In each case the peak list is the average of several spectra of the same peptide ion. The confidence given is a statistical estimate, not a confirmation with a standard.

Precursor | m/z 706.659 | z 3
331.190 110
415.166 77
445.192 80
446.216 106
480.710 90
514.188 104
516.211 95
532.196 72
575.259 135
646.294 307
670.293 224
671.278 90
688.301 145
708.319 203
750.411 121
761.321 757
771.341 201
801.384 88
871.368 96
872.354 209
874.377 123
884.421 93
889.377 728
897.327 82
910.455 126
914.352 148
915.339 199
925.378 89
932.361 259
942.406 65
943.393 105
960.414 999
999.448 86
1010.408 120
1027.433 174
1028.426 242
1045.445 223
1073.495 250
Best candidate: GNWGTATDELIAQDAEDSPK - confident, 99%
Formula: C89H136N24O36
Calculated monoisotopic mass: 2116.9549 Da
Bonds covered: 12 of 19
Residues the ladder does not order: G1-G4, A6-T7, D8-E9, S18-K20
Peak identities: 331.19 = y3; 415.17 = b4; 445.19 = y8 2+; 446.22 = y4; 480.71 = y9 2+; 516.21 = b5; 575.26 = y5; 646.29 = y6; 688.30 = b7; 761.32 = y7; 871.37 = y8-H2O; 872.35 = y8-NH3; 889.38 = y8; 914.35 = b9-H2O; 915.34 = b9-NH3; 932.36 = b9; 942.41 = y9-H2O; 943.39 = y9-NH3; 960.41 = y9; 1027.43 = b10-H2O; 1028.43 = b10-NH3; 1045.45 = b10; 1073.50 = y10

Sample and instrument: The sample derives from Zea mays. The fragmentation method was CID.